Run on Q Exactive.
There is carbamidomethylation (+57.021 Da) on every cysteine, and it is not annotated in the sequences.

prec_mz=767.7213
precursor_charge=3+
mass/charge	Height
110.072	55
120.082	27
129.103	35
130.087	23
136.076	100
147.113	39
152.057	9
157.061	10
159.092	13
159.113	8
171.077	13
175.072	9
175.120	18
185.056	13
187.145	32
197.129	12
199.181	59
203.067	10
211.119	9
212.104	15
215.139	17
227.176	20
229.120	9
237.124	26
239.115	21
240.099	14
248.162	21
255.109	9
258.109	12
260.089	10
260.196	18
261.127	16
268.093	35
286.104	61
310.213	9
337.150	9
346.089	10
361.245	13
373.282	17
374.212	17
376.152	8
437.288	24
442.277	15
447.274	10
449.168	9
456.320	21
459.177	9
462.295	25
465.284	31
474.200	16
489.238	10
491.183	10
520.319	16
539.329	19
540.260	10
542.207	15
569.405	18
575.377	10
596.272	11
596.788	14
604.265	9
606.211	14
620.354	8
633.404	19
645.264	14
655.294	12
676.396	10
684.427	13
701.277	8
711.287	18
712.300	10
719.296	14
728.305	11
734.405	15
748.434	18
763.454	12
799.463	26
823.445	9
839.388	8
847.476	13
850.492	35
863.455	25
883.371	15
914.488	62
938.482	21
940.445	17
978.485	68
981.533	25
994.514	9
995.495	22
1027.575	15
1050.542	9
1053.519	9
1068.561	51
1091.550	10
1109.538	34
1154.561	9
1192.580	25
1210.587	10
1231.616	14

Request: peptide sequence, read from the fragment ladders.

Precursor: m/z 767.7213; charge: 3+; neutral mass: 2300.142 Da.

From the C-terminus, the y series, with water plus one proton (19.018) as its origin:
y1 147.113: +128.095 = K
y2 260.196: +113.083 = L/I
y3 373.282: +113.086 = L/I
y4 520.319: +147.037 = M(+15.99)
y5 633.404: +113.085 = L/I
y6 748.434: +115.030 = D
y7 863.455: +115.021 = perhaps D
y8 978.485: +115.030 = D
From the final y ion to the full peptide (MH+): 1322.66 = a gap, left open

b ions, from the N-terminus, starting at a proton (1.007):
b2 227.176: +226.169 = perhaps L/I + L/I
b4 465.284: +238.108 = possibly H + T
b? 823.445: +358.161 = a gap, left open
b? 938.482: +115.037 = perhaps D
b? 995.495: +57.013 = G
b? 1109.538: +114.043 = N
b? 1210.587: +101.049 = T

From b 1210.587, y 978.485 and the neutral mass: 113.08 = L/I

Partial sequence: [226.169][238.108][358.161][115.037]GNTLD[115.021]DLM(ox)LLK. Mass does not tell L from I, so L stands for either.

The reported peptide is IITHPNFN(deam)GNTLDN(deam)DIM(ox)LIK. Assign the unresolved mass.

II weighs 226.168, for the gap of 226.169.
TH weighs 238.107, for the gap of 238.108.
PNF weighs 358.164, for the gap of 358.161.
N(deam) weighs 115.027, for the gap of 115.037.
N(deam) weighs 115.027, for the gap of 115.021.
Calculated mass 2300.136 Da; observed 2300.142 Da.

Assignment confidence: 95%
Matched peaks: y8 (978.485); y8-CH4SO (914.488); a2 (199.181); immonium H (110.072); y1 (147.113); y1-H2O (129.103); b10 (1109.538); y3++ (187.145); b4 (465.284); immonium F (120.082); y7-CH4SO (799.463); y7 (863.455); a4 (437.288); y1-NH3 (130.087); b9 (995.495); y4-CH4SO (456.320); b8 (938.482); b2 (227.176); y5 (633.404); y2 (260.196); y5-CH4SO (569.405); y6 (748.434); internal-IM(ox)L (374.212); y3 (373.282); internal-PNFN(deam) (474.200); y4 (520.319); y9-CH4SO (1027.575); internal-PNFN(deam)GN (645.264); y6-CH4SO (684.427); b11 (1210.587); internal-DN(deam)D (346.089); internal-N(deam)DIM(ox) (491.183); b9-H2O++ (489.238); b4-H2O (447.274); internal-LDN(deam)D (459.177); b7 (823.445); b3-H2O (310.213); internal-DIM(ox) (376.152)